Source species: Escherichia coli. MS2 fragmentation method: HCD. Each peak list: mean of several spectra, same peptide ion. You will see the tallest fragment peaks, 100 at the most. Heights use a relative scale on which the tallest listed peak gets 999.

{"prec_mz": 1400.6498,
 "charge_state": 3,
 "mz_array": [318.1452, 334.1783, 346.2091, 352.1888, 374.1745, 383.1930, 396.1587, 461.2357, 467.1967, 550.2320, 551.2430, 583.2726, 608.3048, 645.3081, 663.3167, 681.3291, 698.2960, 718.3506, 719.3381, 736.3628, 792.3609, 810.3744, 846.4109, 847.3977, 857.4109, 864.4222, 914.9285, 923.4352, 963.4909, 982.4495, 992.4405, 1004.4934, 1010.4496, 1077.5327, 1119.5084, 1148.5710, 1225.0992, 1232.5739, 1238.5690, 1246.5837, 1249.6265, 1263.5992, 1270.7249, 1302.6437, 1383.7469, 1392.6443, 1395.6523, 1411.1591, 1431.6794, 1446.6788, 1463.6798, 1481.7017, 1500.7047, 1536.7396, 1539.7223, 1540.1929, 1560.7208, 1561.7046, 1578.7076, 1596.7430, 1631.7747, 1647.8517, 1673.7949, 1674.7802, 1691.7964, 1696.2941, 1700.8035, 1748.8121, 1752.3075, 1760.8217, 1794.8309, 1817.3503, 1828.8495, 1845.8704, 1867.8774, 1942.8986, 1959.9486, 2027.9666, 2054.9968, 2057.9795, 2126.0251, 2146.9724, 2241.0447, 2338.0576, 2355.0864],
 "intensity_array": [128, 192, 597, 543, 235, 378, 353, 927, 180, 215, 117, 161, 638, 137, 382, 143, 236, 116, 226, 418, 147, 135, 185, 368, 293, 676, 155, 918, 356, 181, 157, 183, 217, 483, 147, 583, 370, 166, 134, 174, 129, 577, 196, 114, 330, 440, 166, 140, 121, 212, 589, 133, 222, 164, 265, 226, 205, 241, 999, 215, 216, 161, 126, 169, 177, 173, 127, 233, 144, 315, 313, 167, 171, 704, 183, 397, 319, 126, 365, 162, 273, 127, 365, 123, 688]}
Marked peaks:
346.2091	y3+ +AQK
461.2357	y4+ +N[Deamidated]
608.3048	y5+ +F
736.3628	y6+ +Q
864.4222	y7+ +Q
963.4909	y8+ +V
1077.5327	y9+ +N
1148.5710	y10+ +A
1263.5992	y11+ +D
1392.6443	y12+ +E
1463.6798	y13+ +A
1578.7076	y14+ +D
1691.7964	y15+ +I
1748.8121	y16+ +G
1845.8704	y17+ +P
923.4352	y17++
1481.7017	y27++
396.1587	b3+ +TMY
467.1967	b4+ +A
681.3291	b6+ +TL
810.3744	b7+ +E
1010.4496	b9+ +EA
1238.5690	b11+ +ID
1536.7396	b14+ +AAR
1794.8309	b16+ +EE
2054.9968	b18+ +FL
2126.0251	b19+ +A
2241.0447	b20+ +D
2355.0864	b21+ +N
719.3381	y6-NH3+
847.3977	y7-NH3+
1246.5837	y11-NH3+
1673.7949	y15-H2O+
1674.7802	y15-NH3+
1828.8495	y17-NH3+
914.9285	y17-NH3++
1942.8986	y18-NH3+
550.2320	b5-H2O+
663.3167	b6-H2O+
792.3609	b7-H2O+
992.4405	b9-H2O+
2338.0576	b21-NH3+
1395.6523	b26-H2O++
982.4495	a9+
383.1930	PGID internal
583.2726	PGIDAE internal
551.2430	b5-H2O+ isotope
Top hit: TMYATLEEAIDAAREEFLADNPGIDAEDANVQQFN[Deamidated]AQK (prob. 0.99)
Elemental formula: C180H275N47O67S
Bonds covered: 26 of 37
Protein match: Acidic protein MsyB (msyB, P25738)
Taxon: Escherichia coli